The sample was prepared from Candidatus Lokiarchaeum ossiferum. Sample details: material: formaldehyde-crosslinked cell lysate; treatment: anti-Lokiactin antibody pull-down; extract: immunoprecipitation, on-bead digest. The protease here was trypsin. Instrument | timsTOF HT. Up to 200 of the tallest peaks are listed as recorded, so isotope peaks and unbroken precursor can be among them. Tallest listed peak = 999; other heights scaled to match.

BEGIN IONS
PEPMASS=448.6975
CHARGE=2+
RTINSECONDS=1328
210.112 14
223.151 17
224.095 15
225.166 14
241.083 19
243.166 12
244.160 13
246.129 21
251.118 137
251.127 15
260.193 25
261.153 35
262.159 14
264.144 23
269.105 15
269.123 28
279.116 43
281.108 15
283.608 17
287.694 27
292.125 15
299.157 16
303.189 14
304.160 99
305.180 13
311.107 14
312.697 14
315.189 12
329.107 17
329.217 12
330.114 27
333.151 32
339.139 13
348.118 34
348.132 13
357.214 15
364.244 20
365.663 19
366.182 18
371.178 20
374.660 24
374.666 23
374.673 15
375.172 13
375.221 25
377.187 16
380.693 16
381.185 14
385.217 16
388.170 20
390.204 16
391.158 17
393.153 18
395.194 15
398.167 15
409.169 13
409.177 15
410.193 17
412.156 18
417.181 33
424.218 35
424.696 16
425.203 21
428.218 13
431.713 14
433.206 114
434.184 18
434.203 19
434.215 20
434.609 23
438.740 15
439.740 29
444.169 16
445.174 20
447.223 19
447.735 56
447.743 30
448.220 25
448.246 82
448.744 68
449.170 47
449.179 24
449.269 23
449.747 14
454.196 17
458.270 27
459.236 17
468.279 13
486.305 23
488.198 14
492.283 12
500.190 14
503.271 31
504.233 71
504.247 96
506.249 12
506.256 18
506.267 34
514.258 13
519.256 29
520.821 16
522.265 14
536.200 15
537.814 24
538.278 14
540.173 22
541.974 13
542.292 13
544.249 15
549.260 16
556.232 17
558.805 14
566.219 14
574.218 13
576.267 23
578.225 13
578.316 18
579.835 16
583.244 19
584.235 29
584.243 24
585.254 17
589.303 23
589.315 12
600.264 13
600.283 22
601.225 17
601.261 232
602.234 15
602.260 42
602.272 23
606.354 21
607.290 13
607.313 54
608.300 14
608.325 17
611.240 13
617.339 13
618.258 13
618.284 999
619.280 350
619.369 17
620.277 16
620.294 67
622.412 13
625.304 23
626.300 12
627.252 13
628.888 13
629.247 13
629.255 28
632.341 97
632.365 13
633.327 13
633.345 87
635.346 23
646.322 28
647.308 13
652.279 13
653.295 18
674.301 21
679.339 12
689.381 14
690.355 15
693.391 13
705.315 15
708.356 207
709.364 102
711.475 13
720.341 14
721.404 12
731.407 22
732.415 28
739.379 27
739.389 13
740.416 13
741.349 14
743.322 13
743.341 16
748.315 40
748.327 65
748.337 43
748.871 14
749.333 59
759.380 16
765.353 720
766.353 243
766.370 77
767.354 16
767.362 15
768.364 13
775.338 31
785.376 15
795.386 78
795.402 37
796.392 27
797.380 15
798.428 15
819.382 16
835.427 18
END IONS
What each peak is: 304.16 [y2], 433.21 [y3], 504.25 [y4], 618.28 [y5], 765.35 [y6], 279.12 [b2], 393.15 [b3], 600.28 [y5-H2O], 601.26 [y5-NH3], 748.33 [y6-NH3], 374.67 [y6-NH3^2], 251.12 [a2], 444.17 [int NAEE], 602.26 [y5-NH3+i], 749.33 [y6-NH3+i], 766.35 [y6+i], 767.35 [y6+2i], 767.36 [y6+2i], 768.36 [y6+3i]
Peptide: MFNAEER [0.95]
Modified residues: none
Chemical formula: C37H57N11O13S
Calculated mass: 895.3858 Da
Explained intensity: 40%
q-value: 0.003
Species: Candidatus Lokiarchaeum
Neutral mass: 895.380 Da
Order taken from the database: E6-R7